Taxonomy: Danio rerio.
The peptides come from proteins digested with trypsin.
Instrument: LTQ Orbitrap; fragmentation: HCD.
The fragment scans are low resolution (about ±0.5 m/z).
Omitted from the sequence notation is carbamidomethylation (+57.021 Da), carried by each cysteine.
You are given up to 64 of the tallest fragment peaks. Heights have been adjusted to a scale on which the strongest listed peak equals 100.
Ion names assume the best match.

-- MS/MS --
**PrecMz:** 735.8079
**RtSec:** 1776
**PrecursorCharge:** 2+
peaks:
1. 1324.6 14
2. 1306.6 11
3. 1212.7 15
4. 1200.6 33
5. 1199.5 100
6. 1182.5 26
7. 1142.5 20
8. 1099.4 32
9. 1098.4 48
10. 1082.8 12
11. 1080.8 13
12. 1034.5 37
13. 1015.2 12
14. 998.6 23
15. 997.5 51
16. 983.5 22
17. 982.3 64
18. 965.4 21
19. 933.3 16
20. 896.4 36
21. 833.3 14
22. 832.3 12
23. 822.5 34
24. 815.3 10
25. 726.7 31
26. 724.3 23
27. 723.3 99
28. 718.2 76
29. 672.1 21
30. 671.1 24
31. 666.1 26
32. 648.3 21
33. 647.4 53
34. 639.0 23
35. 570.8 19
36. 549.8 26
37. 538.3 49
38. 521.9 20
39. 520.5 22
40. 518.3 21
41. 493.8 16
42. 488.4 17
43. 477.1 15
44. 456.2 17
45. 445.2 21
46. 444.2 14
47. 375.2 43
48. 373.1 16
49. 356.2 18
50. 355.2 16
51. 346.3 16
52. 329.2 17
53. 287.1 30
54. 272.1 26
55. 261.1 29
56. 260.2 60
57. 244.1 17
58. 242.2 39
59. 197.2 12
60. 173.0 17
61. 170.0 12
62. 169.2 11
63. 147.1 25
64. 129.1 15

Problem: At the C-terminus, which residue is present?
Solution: Lysine (K).

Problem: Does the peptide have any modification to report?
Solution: Modifications to report: none.

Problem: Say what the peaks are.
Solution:
m/z 147.1: y1 +K
m/z 261.1: y2 +N
m/z 375.2: y3 +N
m/z 538.3: y4 +Y
m/z 723.3: y6 +GQ
m/z 822.5: y7 +V
m/z 982.3: y8 +C
m/z 1142.5: y9 +C
m/z 1199.5: y10 +G
m/z 173.0: b2 +DG
m/z 272.1: b3 +V
m/z 329.2: b4 +G
m/z 933.3: b9
m/z 1324.6: b12 +YNN
m/z 129.1: y1-H2O
m/z 965.4: y8-NH3
m/z 244.1: a3 or y2-NH3
m/z 1182.5: y10-NH3 or a11
m/z 726.7: prec-H2O 2+
m/z 724.3: y6 isotope
m/z 1200.6: y10 isotope

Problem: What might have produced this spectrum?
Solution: DGVGCCVGQYNNK (0.99)

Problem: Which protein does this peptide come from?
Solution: cAMP-dependent protein kinase type II-alpha regulatory subunit (prkar2aa, A9C3T0), residues 188 to 200.

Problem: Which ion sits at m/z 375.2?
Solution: Ion y3 is the peak at m/z 375.2: the last 3 residues (NNK), charge 1+.

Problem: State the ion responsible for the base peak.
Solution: Assignment for m/z 1199.5: y10, i.e. the last 10 residues (GCCVGQYNNK), charge 1+.